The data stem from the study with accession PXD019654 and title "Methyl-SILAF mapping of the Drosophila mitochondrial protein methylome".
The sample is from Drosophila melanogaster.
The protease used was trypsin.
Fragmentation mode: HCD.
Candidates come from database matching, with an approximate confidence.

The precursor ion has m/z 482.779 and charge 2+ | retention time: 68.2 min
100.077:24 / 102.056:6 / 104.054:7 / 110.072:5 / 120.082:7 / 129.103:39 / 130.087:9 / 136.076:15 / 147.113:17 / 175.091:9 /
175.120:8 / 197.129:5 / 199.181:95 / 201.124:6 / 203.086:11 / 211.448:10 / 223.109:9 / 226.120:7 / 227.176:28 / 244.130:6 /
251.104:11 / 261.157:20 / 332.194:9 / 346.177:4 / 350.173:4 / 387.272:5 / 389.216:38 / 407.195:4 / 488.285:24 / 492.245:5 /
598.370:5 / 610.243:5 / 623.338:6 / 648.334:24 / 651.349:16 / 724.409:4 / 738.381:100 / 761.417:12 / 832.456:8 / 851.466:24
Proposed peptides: {"ILSYVGANK": "almost certain"}
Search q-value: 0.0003
Organism: Drosophila melanogaster
Order not shown by the fragments: none
Fragment ions: y1 at 147.113, y2 at 261.157, y3 at 332.194, y4 at 389.216, y5 at 488.285, y6 at 651.349, y7 at 738.381, y8 at 851.466, b2 at 227.176, y1-H2O at 129.103, y1-NH3 at 130.087, y2-NH3 at 244.130, a2 at 199.181, internal-LS at 201.124, internal-SY-CO at 223.109, internal-SY at 251.104, internal-SYV at 350.173, internal-SYVG at 407.195, Y immonium at 136.076